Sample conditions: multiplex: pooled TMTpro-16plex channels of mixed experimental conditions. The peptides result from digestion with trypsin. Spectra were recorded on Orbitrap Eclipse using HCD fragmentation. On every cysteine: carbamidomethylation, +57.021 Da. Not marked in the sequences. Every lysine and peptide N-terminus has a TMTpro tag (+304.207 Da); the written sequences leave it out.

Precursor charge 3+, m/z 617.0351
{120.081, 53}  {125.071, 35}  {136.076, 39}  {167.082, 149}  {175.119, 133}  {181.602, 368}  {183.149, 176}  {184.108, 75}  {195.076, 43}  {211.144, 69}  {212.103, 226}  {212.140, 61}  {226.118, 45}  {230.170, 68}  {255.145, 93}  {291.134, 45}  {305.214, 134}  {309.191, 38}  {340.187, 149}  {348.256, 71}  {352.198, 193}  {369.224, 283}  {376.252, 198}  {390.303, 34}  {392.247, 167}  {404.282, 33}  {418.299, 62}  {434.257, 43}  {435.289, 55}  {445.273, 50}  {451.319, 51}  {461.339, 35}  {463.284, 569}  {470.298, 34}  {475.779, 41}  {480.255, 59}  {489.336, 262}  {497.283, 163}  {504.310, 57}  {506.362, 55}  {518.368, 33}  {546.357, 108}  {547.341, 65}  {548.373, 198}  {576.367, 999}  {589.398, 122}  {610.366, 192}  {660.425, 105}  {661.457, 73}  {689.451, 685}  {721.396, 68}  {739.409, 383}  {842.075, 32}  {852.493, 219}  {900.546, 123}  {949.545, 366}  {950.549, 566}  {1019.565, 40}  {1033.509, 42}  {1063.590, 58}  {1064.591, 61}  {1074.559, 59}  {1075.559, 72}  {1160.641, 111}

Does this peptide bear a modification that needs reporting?
None to report.

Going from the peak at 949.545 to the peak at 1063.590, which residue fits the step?
The step is 114.045; asparagine (N) has residue mass 114.043 and matches it.

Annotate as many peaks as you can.
175.119 y1 +R
369.224 y3 +PP
497.283 y4 +Q
610.366 y5 +L
739.409 y6 +E
852.493 y7 +L
949.545 y8 +P
1063.590 y9 +N
1160.641 y10 +P
392.247 b1 +S
463.284 b2 +A
576.367 b3 +L
689.451 b4 +L
900.546 b6 +PN
255.145 y2-NH3
352.198 y3-NH3
480.255 y4-NH3
721.396 y6-H2O
445.273 b2-H2O
435.289 a2
548.373 a3
661.457 a4
183.149 LP-CO internal
184.108 PN-CO internal
211.144 LP internal
212.103 PN internal
226.118 QP internal
340.187 PLE internal
305.214 cleaved tag
1064.591 y9 iso1

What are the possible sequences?
SALLPNPLELQPPR [secure, 99%]

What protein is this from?
Phosphatidylinositol 3,4,5-trisphosphate 5-phosphatase 2 (Inppl1, Q6P549), residues 1143 to 1156.

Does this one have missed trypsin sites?
No.

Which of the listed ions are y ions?
y1, y3, y4, y5, y6, y7, y8, y9 and y10.